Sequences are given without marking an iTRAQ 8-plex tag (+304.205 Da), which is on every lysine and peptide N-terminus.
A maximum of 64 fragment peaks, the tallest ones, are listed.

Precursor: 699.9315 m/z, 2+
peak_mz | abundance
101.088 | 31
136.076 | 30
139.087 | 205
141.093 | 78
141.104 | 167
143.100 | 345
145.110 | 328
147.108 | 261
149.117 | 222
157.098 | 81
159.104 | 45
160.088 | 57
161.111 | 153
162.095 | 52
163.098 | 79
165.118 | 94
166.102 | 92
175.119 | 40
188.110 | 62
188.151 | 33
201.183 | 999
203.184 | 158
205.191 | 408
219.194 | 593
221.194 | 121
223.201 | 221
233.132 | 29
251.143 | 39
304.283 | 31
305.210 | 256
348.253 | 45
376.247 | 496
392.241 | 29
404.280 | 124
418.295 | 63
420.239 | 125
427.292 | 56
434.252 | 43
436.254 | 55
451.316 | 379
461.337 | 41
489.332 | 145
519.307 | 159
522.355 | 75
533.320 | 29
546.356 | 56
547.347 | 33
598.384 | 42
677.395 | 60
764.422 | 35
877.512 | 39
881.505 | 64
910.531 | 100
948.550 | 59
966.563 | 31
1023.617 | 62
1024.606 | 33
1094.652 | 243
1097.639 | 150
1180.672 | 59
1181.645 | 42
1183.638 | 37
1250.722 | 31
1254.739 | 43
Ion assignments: tag ion 305.210, a1 348.253, b1 376.247, y1 451.316, a2 461.337, b2 489.332, y2 522.355, b3 546.356, b4 677.395, b5 764.422, b6 877.512, y6 910.531, b7 948.550, y7 1023.617
Sequence: AIGMSLAK
Conf.: 99%
Alternative assignments: none close
Precursor mass error: -3.0 ppm
Explained intensity: 22%
Cleavages seen: 7 of 7
Source protein: AU RNA binding protein/enoyl-CoA hydratase (A0A3Q1EFY0)
Species: Acanthochromis polyacanthus
Measured neutral mass: 1397.848 Da

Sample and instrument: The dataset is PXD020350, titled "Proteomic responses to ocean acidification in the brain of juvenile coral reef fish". The sample material stems from Acanthochromis polyacanthus. Whole brain proteins from AllPrep flow-through, acetone precipitated, urea lysis, trypsin digestion, Sep-Pak desalting, iTRAQ 8-plex labelling of pooled samples, SCX fractionation into 15 fractions, nanoLC-MS/MS on Q Exactive HF, positive mode, top-10 HCD, three technical replicates. Conditions of this sample: material: whole brain; time: juvenile, 5 weeks old; extract: protein, tryptic peptides, SCX fractionated; mixed channels: control and elevated CO2 (short-term, long-term, inter-generational) for sensitive and tolerant parental phenotypes. The digestion used trypsin. Source instrument: Q Exactive HF.